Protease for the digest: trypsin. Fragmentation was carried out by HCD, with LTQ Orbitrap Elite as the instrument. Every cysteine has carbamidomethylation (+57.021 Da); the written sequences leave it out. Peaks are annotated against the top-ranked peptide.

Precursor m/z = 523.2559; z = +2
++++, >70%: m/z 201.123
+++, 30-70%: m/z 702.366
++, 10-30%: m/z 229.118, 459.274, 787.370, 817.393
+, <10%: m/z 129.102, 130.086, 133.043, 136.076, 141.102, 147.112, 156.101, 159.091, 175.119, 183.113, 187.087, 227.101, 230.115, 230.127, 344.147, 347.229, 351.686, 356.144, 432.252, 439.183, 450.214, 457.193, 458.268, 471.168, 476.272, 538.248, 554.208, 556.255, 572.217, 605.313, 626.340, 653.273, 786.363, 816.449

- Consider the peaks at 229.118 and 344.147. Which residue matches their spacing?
  Here the gap is 115.029, a match for aspartate (D) with its residue mass of 115.027.

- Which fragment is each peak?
  a2 = 201.123, y6 = 702.366, y7 = 817.393, b2 = 229.118, y6^2 = 351.686, y3 = 347.229, y4 = 476.272, y1 = 147.112, y1-H2O = 129.102, internal PEET = 457.193, internal PEE = 356.144, y5 = 605.313, y4-NH3^2 = 230.127, y1-NH3 = 130.086, b3 = 344.147, internal DPEE = 471.168, internal PE = 227.101

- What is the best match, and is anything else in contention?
  1) DIDPEETVK - 99%

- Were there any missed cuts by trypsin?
  It has none.

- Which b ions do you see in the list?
  b2 and b3.

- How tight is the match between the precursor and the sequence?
  The theoretical m/z is 523.2560, which gives an error of -0.3 ppm.